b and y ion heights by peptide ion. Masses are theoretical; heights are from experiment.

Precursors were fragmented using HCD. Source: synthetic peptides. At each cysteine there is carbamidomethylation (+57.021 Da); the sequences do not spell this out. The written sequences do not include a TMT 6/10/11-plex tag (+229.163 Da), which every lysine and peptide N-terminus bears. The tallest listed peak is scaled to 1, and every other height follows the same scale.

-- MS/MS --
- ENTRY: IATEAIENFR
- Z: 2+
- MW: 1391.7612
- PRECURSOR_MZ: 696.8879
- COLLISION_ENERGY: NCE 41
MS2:
- (175.119 0.69) (y1)
- (322.187 0.20) (y2)
- (343.254 0.56) (b1)
- (414.291 0.36) (b2)
- (436.230 0.47) (y3)
- (515.339 0.24) (b3)
- (565.273 0.10) (y4)
- (644.382 0.95) (b4)
- (678.357 0.08) (y5)
- (715.419 1.00) (b5)
- (749.394 0.36) (y6)
- (828.503 0.24) (b6)
- (878.437 0.09) (y7)
- (957.545 0.14) (b7)
- (979.484 0.14) (y8)
- (1050.521 0.35) (y9)
- (1071.588 0.06) (b8)

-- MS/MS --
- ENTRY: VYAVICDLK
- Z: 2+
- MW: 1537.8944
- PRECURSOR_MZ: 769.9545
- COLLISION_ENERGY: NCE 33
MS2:
- (329.239 0.76) (b1)
- (376.276 0.38) (y1)
- (489.360 1.00) (y2)
- (492.302 0.46) (b2)
- (563.339 0.64) (b3)
- (604.387 0.15) (y3)
- (662.407 0.70) (b4)
- (764.417 0.54) (y4)
- (775.492 0.39) (b5)
- (877.501 0.57) (y5)
- (935.522 0.08) (b6)
- (976.570 0.30) (y6)
- (1047.607 0.32) (y7)
- (1050.549 0.60) (b7)
- (1163.633 0.10) (b8)
- (1210.670 0.66) (y8)

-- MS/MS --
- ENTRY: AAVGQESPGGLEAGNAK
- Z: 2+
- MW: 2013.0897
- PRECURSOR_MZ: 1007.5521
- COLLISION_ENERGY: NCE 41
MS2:
- (301.207 0.65) (b1)
- (372.244 1.00) (b2)
- (376.276 0.31) (y1)
- (447.313 0.26) (y2)
- (471.313 0.40) (b3)
- (528.334 0.25) (b4)
- (561.356 0.14) (y3)
- (618.377 0.22) (y4)
- (656.393 0.28) (b5)
- (689.414 0.19) (y5)
- (785.435 0.27) (b6)
- (818.457 0.11) (y6)
- (872.468 0.16) (b7)
- (988.562 0.04) (y8)
- (1083.563 0.05) (b10)
- (1142.637 0.18) (y10)
- (1229.669 0.06) (y11)

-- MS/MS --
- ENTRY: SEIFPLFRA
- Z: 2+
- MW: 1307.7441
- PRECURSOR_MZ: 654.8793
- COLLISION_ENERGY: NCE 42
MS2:
- (246.156 0.14) (y2)
- (317.202 0.32) (b1)
- (393.224 0.09) (y3)
- (446.245 0.98) (b2)
- (506.309 0.03) (y4)
- (559.329 1.00) (b3)
- (603.361 0.22) (y5)
- (610.355 0.05) (b8 2+)
- (706.397 0.97) (b4)
- (750.430 0.11) (y6)
- (803.450 0.08) (b5)
- (863.514 0.13) (y7)
- (916.534 0.13) (b6)
- (992.556 0.06) (y8)
- (1063.603 0.04) (b7)

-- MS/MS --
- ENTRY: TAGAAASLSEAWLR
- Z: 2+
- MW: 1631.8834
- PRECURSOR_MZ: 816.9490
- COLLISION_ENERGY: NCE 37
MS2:
- (175.119 1.00) (y1)
- (288.203 0.12) (y2)
- (331.218 0.73) (b1)
- (402.255 0.42) (b2)
- (459.276 0.40) (b3)
- (474.282 0.13) (y3)
- (530.314 0.56) (b4)
- (545.319 0.79) (y4)
- (601.351 0.60) (b5)
- (672.388 0.56) (b6)
- (674.362 0.07) (y5)
- (759.420 0.53) (b7)
- (761.394 0.15) (y6)
- (872.504 0.24) (b8)
- (874.478 0.12) (y7)
- (959.536 0.22) (b9)
- (961.510 0.25) (y8)
- (1032.547 0.31) (y9)
- (1088.578 0.39) (b10)
- (1103.584 0.35) (y10)
- (1159.616 0.55) (b11)
- (1174.621 0.18) (y11)
- (1231.643 0.54) (y12)
- (1302.680 0.68) (y13)
- (1345.695 0.10) (b12)
- (1458.779 0.18) (b13)

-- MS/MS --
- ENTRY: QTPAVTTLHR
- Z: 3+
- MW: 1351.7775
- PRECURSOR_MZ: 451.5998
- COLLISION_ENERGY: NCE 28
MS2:
- (156.593 0.01) (y2 2+)
- (175.119 0.22) (y1)
- (213.135 0.02) (y3 2+)
- (263.658 0.03) (y4 2+)
- (312.178 0.09) (y2)
- (358.229 0.11) (b1)
- (425.262 0.16) (y3)
- (447.761 0.01) (y8 2+)
- (459.276 0.45) (b2)
- (526.310 0.22) (y4)
- (627.357 1.00) (y5)
- (726.426 0.23) (y6)
- (797.463 0.05) (y7)
- (894.516 0.01) (y8)

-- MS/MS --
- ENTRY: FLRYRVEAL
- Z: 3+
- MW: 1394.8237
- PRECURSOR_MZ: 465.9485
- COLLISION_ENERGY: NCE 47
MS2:
- (132.102 0.71) (y1)
- (203.139 0.15) (y2)
- (323.716 0.54) (b3 2+)
- (377.239 1.00) (b1)
- (405.247 0.18) (b4 2+)
- (431.250 0.05) (y4)
- (453.761 0.10) (y7 2+)
- (483.298 0.05) (b5 2+)
- (490.323 0.40) (b2)
- (532.832 0.02) (b6 2+)
- (587.351 0.06) (y5)
- (597.353 0.03) (b7 2+)
- (646.424 0.02) (b3)
- (750.414 0.10) (y6)
- (809.487 0.16) (b4)

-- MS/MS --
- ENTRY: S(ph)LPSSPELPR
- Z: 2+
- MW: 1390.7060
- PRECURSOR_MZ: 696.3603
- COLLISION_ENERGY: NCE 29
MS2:
- (175.119 0.24) (y1)
- (272.172 0.36) (y2)
- (385.256 0.62) (y3)
- (397.169 0.65) (b1)
- (441.738 0.04) (y8 2+)
- (510.253 0.11) (b2)
- (611.351 0.32) (y5)
- (694.337 0.03) (b4)
- (698.383 0.11) (y6)
- (781.369 0.05) (b5)
- (785.415 0.05) (y7)
- (882.468 1.00) (y8)
- (995.552 0.35) (y9)
- (1007.465 0.16) (b7)
- (1120.549 0.19) (b8)

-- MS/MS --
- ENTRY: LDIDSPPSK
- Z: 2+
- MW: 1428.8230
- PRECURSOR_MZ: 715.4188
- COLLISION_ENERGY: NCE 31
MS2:
- (329.210 0.02) (y4 2+)
- (343.254 0.22) (b1)
- (376.276 0.25) (y1)
- (458.281 0.51) (b2)
- (463.308 0.03) (y2)
- (560.361 0.12) (y3)
- (571.365 0.14) (b3)
- (657.413 0.58) (y4)
- (686.392 1.00) (b4)
- (744.445 0.88) (y5)
- (773.424 0.38) (b5)
- (859.472 0.20) (y6)
- (870.477 0.04) (b6)
- (972.556 0.20) (y7)
- (1054.562 0.05) (b8)
- (1087.583 0.19) (y8)

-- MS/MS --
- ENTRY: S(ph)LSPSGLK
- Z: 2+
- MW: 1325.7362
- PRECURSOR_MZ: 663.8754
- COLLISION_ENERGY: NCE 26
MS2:
- (317.210 0.02) (y4 2+)
- (365.737 0.04) (y5 2+)
- (376.276 0.52) (y1)
- (397.169 0.70) (b1)
- (489.360 0.07) (y2)
- (510.253 0.12) (b2)
- (546.381 0.15) (y3)
- (597.285 0.39) (b3)
- (633.413 0.13) (y4)
- (694.337 0.07) (b4)
- (730.466 1.00) (y5)
- (781.369 0.03) (b5)
- (817.498 0.29) (y6)
- (838.391 0.02) (b6)
- (930.582 0.20) (y7)
- (951.475 0.08) (b7)

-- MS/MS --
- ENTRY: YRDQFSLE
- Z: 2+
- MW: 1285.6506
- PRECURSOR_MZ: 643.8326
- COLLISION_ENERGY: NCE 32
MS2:
- (148.060 0.26) (y1)
- (261.145 0.25) (y2)
- (348.177 0.08) (y3)
- (396.714 0.20) (b4 2+)
- (470.248 0.20) (b5 2+)
- (513.764 0.92) (b6 2+)
- (570.306 1.00) (b7 2+)
- (623.304 0.10) (y5)
- (664.362 0.39) (b3)
- (792.420 0.06) (b4)
- (894.432 0.08) (y7)
- (939.489 0.07) (b5)
- (1026.521 0.18) (b6)
- (1139.605 0.05) (b7)

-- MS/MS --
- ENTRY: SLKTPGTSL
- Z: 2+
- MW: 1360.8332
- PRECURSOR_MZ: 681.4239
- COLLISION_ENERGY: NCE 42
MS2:
- (132.102 0.10) (y1)
- (219.134 0.24) (y2)
- (317.202 1.00) (b1)
- (320.182 0.05) (y3)
- (377.203 0.02) (y4)
- (430.286 0.58) (b2)
- (444.800 0.74) (b4 2+)
- (474.256 0.40) (y5)
- (493.326 0.03) (b5 2+)
- (521.837 0.46) (b6 2+)
- (572.361 0.26) (b7 2+)
- (575.304 0.11) (y6)
- (615.877 0.13) (b8 2+)
- (787.544 0.18) (b3)
- (888.592 0.11) (b4)
- (932.561 0.08) (y7)
- (1042.666 0.02) (b6)
- (1045.646 0.05) (y8)

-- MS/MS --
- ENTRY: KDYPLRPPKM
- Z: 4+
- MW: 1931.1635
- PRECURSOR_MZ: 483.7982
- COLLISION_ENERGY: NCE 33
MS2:
- (150.058 0.04) (y1)
- (294.218 0.07) (b1 2+)
- (302.688 0.02) (y3 2+)
- (351.215 0.25) (y4 2+)
- (351.731 1.00) (b2 2+)
- (356.558 0.01) (y7 3+)
- (411.257 0.23) (b6 3+)
- (433.263 0.44) (b3 2+)
- (481.789 0.04) (b4 2+)
- (485.807 0.02) (y6 2+)
- (507.316 0.06) (y2)
- (534.333 0.19) (y7 2+)
- (538.331 0.15) (b5 2+)
- (604.369 0.14) (y3)
- (615.865 0.71) (y8 2+)
- (673.379 0.07) (y9 2+)
- (701.422 0.24) (y4)